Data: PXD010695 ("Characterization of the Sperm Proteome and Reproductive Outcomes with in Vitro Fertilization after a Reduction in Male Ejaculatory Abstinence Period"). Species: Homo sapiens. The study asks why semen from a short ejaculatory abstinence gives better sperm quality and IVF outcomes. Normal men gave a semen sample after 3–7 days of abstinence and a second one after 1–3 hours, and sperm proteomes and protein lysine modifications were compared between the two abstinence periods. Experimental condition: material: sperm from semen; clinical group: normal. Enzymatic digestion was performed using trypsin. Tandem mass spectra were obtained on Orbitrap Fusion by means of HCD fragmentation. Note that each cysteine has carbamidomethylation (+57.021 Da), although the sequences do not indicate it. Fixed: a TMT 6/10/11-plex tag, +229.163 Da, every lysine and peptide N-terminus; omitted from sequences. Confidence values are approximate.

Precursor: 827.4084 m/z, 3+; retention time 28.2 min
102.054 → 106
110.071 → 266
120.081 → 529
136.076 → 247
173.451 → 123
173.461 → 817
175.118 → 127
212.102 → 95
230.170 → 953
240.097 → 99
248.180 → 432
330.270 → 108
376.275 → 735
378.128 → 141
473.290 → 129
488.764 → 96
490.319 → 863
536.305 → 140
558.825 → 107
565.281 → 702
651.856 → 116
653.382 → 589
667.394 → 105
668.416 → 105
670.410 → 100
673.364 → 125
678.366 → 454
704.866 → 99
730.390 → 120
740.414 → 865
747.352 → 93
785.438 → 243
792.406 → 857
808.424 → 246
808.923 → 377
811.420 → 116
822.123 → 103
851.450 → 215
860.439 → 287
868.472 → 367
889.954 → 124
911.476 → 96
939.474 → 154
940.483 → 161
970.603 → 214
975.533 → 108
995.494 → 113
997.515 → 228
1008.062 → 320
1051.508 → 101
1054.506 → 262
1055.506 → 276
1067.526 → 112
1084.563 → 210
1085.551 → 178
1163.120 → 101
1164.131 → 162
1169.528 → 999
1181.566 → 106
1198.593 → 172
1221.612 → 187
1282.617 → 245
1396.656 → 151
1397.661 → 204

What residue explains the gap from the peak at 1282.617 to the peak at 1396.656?
The observed gap, 114.039, agrees with the residue mass of asparagine (N), 114.043.

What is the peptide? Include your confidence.
YGDINFDDLNSEQSYNK
Confidence: secure
Lower-ranked matches: n/a

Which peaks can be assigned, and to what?
102.054 (imm. E); 120.081 (imm. F); 136.076 (imm. Y); 230.170 (whole tag); 376.275 (y1+); 378.128 (internal-FDD); 473.290 (y2-NH3+); 490.319 (y2+); 565.281 (b3+); 653.382 (y3+); 678.366 (b4+); 740.414 (y4+); 792.406 (b5+); 851.450 (y5-NH3+); 868.472 (y5+); 911.476 (a6+); 939.474 (b6+); 940.483 (b6+ isotope); 997.515 (y6+); 1054.506 (b7+); 1055.506 (b7+ isotope); 1067.526 (y7-NH3+); 1169.528 (b8+); 1181.566 (y8-NH3+); 1198.593 (y8+); 1282.617 (b9+); 1396.656 (b10+); 1397.661 (b10+ isotope)

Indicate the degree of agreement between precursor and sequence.
From the calculated m/z, 827.4042, an error of +5.0 ppm follows.

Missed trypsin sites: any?
No missed sites.

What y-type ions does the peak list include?
y1, y2, y3, y4, y5, y6 and y8.

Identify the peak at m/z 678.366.
Assignment for m/z 678.366: b4+, i.e. the first 4 residues (YGDI), charge 1+.